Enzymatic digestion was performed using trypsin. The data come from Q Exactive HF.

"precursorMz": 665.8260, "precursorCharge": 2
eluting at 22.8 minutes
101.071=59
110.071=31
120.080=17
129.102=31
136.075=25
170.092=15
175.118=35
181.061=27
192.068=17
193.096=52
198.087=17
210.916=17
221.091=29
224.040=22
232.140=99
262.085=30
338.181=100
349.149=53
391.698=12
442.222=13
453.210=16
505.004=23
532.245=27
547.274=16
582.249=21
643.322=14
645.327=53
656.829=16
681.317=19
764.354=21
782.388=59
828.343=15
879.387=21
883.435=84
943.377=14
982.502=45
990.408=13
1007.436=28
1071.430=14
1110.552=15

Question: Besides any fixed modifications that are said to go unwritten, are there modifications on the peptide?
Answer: No modifications to list.

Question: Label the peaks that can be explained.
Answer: 175.118: y1 +R | 232.140: y2 +G | 532.245: y5 +NAD | 645.327: y6 +L | 782.388: y7 +H | 391.698: y7++ | 883.435: y8 +T | 442.222: y8++ | 982.502: y9 +V | 1110.552: y10 +Q | 221.091: b2 +GY | 349.149: b3 +Q | 547.274: y10-NH3++ | 193.096: a2 | 101.071: imm Q | 110.071: imm H | 136.075: imm Y

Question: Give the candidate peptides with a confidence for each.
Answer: GYQVTHLNADGR (confidence 99%)
Probable second peptide in the scan: NM(ox)QDM(ox)VEDYR, charge 2, m/z 666.76; its peaks: 262.085: b2 | 338.181: y2 | 453.210: y3 | 582.249: y4 | 681.317: y5 | 943.377: y7 | 1071.430: y8